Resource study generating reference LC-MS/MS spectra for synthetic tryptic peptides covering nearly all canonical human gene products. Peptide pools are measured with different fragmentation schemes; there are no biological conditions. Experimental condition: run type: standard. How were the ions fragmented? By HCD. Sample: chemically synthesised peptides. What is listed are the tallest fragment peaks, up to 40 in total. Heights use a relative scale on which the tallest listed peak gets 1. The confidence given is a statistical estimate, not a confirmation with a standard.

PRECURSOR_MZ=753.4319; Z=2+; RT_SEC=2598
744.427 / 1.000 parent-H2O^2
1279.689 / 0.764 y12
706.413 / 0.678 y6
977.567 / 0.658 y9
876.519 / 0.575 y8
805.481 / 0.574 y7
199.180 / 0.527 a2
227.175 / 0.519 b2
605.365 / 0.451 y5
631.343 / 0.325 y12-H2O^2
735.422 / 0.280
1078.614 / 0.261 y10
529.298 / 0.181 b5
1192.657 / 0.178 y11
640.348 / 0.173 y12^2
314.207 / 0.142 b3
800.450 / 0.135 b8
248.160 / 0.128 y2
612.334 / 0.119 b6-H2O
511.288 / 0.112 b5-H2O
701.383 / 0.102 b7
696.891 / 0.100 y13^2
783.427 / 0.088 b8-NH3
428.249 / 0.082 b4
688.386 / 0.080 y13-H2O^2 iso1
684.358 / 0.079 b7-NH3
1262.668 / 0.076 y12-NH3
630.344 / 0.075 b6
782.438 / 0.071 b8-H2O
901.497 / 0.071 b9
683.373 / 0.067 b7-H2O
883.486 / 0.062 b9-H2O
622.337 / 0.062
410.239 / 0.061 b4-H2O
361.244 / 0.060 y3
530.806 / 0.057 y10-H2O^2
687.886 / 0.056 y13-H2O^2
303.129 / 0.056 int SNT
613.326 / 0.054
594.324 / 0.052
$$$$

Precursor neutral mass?
Neutral mass = 2 × (m/z − 1.00728) = 1504.849 Da.

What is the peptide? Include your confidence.
ILSNTTAVTPFLTK - 99%